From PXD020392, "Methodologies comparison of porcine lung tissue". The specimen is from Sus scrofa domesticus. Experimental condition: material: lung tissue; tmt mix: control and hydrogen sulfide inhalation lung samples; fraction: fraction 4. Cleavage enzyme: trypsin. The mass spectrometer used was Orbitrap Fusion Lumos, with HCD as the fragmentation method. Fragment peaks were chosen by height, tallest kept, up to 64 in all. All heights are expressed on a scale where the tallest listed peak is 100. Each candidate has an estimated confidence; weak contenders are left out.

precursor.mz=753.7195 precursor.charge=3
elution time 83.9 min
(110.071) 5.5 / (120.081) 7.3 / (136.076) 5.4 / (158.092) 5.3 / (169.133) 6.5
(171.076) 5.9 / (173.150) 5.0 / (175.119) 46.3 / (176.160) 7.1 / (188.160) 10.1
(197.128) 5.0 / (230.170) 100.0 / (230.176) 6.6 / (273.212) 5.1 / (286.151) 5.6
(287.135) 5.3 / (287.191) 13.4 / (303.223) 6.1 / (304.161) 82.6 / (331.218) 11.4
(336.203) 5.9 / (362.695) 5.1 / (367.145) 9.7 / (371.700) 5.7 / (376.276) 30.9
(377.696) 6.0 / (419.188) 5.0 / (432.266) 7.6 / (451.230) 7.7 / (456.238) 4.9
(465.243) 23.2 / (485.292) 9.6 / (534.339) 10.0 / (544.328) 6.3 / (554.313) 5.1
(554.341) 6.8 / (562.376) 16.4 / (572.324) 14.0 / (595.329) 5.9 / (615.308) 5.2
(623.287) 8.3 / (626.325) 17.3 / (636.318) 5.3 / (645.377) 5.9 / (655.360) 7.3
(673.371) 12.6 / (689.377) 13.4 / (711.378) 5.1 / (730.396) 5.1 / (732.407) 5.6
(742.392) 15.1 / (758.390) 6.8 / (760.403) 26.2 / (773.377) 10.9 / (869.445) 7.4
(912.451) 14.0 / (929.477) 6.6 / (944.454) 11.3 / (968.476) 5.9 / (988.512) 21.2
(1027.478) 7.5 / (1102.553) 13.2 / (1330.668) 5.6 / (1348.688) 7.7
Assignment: [+229.1629]-GPTSTSIDNIDGTPVRDER [99%]
PTMs: a TMT 6/10/11-plex tag on the N-terminus
Formula: C90[13C]4H156N27[15N]O36
Monoisotopic mass: 2258.1342 Da
Matched intensity: 63%
Observed mass: 2258.137 Da
Order not fixed by the main ion series: P2-T3, I7-D8, I10-D11, G12-R16
Peak annotations:
mz,ion
230.170,tag ion
304.161,y2
175.119,y1
760.403,b6
465.243,y8^2+
988.512,b8
742.392,b6-18
572.324,b4
912.451,y8-17
287.191,b1
1102.553,b9
673.371,b5
485.292,b3
1027.478,y9-17
655.360,b5-18
929.477,y8
169.133,internal-PV-28
544.328,a4
377.696,y6-17^2+
645.377,a5
732.407,a6
286.151,y2-18
1330.668,b11
158.092,y1-17
287.135,y2-17
636.318,y11^2+
554.313,b4-18
197.128,internal-PV
419.188,y3
456.238,y8-18^2+